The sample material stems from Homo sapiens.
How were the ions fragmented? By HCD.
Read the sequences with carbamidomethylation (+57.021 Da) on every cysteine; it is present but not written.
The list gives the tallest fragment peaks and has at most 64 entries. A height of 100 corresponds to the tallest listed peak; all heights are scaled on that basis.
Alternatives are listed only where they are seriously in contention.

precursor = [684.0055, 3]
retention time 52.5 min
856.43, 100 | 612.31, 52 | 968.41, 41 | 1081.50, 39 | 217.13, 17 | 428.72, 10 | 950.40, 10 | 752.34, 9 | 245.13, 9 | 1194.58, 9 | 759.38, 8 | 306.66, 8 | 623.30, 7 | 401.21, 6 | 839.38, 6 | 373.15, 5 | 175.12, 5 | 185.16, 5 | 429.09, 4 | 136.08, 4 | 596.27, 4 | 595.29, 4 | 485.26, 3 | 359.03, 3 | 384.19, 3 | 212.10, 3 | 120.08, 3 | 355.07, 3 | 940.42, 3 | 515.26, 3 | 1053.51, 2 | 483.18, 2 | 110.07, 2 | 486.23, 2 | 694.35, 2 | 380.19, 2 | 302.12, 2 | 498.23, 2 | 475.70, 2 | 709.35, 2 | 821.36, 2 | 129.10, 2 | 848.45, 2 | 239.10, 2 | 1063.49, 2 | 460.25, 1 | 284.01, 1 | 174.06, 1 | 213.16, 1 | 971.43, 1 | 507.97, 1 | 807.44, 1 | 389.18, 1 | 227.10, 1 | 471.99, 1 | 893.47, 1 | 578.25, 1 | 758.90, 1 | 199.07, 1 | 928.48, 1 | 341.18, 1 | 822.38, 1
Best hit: (+42.01)-MQALHESEILPFPNPER, near certain
Modified residues: acetylation on the N-terminus
Chemical formula: C91H140N24O28S
Precursor mass error: -2.1 ppm
Organism: Homo sapiens
Precursor neutral mass: 2048.995 Da
Fragment assignments: imm H 110.07; imm F 120.08; b1 174.06; y1 175.12; internal-PN 212.10; internal-PF-28 217.13; internal-PE 227.10; internal-PF 245.13; b2 302.12; y5^2 306.66; b3 373.15; y6^2 380.19; y3-17 384.19; y3 401.21; y7^2 428.72; b8-18^2 475.70; internal-HESE 483.18; y8^2 485.26; b4 486.23; y4-17 498.23; y4 515.26; y5-17 595.29; y5 612.31; b5 623.30; b6 752.34; y6 759.38; b7-18 821.36; b7 839.38; y7 856.43; a8 940.42; b8-18 950.40; b8 968.41; a9 1053.51; b9-18 1063.49; b9 1081.50; b10 1194.58